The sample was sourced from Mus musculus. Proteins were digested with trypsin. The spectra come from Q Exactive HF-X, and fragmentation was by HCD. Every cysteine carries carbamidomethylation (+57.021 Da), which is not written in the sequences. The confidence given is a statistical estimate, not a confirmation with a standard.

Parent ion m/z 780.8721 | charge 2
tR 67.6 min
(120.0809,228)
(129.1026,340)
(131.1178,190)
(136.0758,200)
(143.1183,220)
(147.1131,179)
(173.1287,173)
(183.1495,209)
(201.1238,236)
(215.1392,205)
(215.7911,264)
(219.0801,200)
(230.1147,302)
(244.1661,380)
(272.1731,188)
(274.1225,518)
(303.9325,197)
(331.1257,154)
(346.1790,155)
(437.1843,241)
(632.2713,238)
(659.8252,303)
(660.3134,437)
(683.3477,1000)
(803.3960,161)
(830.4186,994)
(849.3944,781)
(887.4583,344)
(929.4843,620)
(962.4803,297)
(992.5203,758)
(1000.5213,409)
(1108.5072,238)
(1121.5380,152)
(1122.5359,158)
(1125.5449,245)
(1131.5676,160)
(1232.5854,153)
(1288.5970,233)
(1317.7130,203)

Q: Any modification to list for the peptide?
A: Nope.

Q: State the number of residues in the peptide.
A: 15 amino acid residues.

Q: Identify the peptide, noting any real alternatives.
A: VTGGDMAVFPEGQPR
Match probability: 0.90

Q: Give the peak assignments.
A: F immonium = 120.0809, a2 = 173.1287, b2 = 201.1238, y2 = 272.1731, int TGGD = 331.1257, b7 = 632.2713, y6 = 683.3477, y7 = 830.4186, y8 = 929.4843, y9 = 1000.5213, y10 = 1131.5676

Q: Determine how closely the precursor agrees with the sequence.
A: A theoretical m/z of 780.8774 puts the error at -6.8 ppm.

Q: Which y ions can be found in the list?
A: y2, y6, y7, y8, y9 and y10.